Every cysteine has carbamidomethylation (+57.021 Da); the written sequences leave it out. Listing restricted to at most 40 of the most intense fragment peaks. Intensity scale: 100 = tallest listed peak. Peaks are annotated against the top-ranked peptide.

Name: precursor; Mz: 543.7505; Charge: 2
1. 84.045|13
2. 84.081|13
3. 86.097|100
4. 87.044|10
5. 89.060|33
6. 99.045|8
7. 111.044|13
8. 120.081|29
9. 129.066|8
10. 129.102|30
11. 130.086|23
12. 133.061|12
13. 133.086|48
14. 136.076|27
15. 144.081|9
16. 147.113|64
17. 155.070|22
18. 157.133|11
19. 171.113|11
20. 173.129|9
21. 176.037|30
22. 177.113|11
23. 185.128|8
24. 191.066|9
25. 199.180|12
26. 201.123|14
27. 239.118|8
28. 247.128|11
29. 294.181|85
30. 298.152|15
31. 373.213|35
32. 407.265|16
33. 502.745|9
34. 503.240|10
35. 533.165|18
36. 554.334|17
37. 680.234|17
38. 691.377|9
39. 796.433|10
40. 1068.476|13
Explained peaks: {"y1": 147.113, "y2": 294.181, "y3": 407.265, "y4": 554.334, "y6": 796.433, "b1": 176.037, "b4": 533.165, "b5": 680.234, "y1-H2O": 129.102, "y1-NH3": 130.086, "imm(Q-NH3)": 84.045, "imm(K-NH3)": 84.081, "imm(L/I)": 86.097, "imm(F)": 120.081}
Possible sequences:
* (fo)-M(ox)DNQFIFK: 90%
PTMs: formylation on the N-terminus and oxidation on M1
Precursor mass error: +1.2 ppm
Explained intensity: 55%
Precursor neutral mass: 1085.486 Da
Residues the ladder does not order: N3-Q4

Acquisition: Origin (species): Arabidopsis thaliana. Experimental condition: strain: Col-0; material: root; treatment: biotin 150 µM, 1 h; extract: streptavidin pull-down of biotinylated proteins. The proteins had been digested by trypsin. Instrument: Q Exactive HF. Charge deconvolution was applied to those fragments whose charge was readable.